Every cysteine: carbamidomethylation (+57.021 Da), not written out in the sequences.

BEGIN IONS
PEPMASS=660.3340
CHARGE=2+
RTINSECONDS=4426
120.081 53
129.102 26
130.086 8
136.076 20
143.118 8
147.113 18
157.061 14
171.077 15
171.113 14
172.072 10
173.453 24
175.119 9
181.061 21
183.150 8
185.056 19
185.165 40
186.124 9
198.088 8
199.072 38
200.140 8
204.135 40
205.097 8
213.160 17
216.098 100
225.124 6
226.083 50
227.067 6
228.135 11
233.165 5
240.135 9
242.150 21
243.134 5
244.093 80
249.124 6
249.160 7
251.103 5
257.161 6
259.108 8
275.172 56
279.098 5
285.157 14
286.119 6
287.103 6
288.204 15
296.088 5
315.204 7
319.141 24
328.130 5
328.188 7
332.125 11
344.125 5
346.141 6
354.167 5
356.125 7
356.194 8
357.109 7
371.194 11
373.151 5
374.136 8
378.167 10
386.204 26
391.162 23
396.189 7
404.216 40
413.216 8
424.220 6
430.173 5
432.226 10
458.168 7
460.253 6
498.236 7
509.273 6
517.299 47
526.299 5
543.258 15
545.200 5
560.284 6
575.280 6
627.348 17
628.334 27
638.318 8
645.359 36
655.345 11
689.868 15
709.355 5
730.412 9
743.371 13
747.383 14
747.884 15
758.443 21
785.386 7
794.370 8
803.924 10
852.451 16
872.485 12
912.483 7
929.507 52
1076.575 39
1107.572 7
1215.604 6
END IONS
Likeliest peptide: NEFGNIQLEAGK
Est. probability: 0.99
Other contenders: none
Explained intensity: 61%; Backbone bonds with an ion: 10 of 11; Organism: Fusobacterium nucleatum
Labelled peaks: 120.081 -> Imm-F, 129.102 -> y1-H2O, 130.086 -> y1-NH3, 147.113 -> y1, 172.072 -> internal-GN, 186.124 -> y2-H2O, 200.140 -> internal-NI-CO, 204.135 -> y2, 205.097 -> internal-FG, 216.098 -> a2, 225.124 -> internal-LE-H2O, 226.083 -> b2-H2O, 227.067 -> b2-NH3, 228.135 -> internal-NI, 242.150 -> internal-IQ, 243.134 -> internal-LE, 244.093 -> b2, 257.161 -> y3-H2O, 275.172 -> y3, 285.157 -> internal-GNI, 319.141 -> internal-FGN, 356.194 -> internal-NIQ, 371.194 -> internal-QLE, 373.151 -> b3-H2O, 374.136 -> b3-NH3, 386.204 -> y4-H2O, 391.162 -> b3, 404.216 -> y4, 413.216 -> internal-GNIQ, 430.173 -> b4-H2O, 432.226 -> internal-FGNI, 517.299 -> y5, 545.200 -> b5-NH3, 627.348 -> y6-H2O, 628.334 -> y6-NH3, 645.359 -> y6, 758.443 -> y7, 872.485 -> y8, 912.483 -> y9-NH3, 929.507 -> y9, 1076.575 -> y10

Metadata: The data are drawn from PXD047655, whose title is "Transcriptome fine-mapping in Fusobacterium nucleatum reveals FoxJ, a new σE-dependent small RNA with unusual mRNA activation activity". Organism of origin: Fusobacterium nucleatum subsp. nucleatum ATCC 23726. Digestion of the proteins employed trypsin. Acquired on Orbitrap Fusion with HCD.